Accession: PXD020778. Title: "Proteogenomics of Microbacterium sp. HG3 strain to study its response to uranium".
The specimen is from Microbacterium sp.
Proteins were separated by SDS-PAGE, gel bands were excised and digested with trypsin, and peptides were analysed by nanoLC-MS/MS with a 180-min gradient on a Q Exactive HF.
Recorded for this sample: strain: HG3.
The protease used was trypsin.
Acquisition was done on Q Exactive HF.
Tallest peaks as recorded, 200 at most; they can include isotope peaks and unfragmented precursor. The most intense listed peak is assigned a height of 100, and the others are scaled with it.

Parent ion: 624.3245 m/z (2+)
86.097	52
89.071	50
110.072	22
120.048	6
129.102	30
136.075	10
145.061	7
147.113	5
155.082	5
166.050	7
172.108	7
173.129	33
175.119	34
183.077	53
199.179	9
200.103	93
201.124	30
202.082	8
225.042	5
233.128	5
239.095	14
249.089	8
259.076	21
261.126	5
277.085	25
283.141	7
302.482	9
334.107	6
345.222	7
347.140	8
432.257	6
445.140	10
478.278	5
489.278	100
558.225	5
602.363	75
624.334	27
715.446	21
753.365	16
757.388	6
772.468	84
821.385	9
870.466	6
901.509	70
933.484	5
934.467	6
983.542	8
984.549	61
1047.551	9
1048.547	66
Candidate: AQM[Oxidation]EGLLGSGLR
Confidence: 0.99
Other candidates: none
PTMs: oxidation on M3; Chemical formula: C51H90N16O18S; Theoretical neutral mass: 1246.6340 Da; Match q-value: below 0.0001; Measured neutral mass: 1246.634 Da
Fragment ions: 86.097: Imm-L/I, 145.061: int. GS, 172.108: a(2)+, 175.119: y(1)+, 183.077: b(2)-NH3+, 200.103: b(2)+, 202.082: int. GSG, 249.089: int. M[Oxidation]E-CO, 259.076: int. M[Oxidation]E-H2O, 277.085: int. M[Oxidation]E, 283.141: b(3)-CH4SO+, 334.107: int. M[Oxidation]EG, 345.222: y(3)+, 347.140: b(3)+, 432.257: y(4)+, 489.278: y(5)+, 602.363: y(6)+, 715.446: y(7)+, 772.468: y(8)+, 901.509: y(9)+, 984.549: y(10)-CH4SO+, 1048.547: y(10)+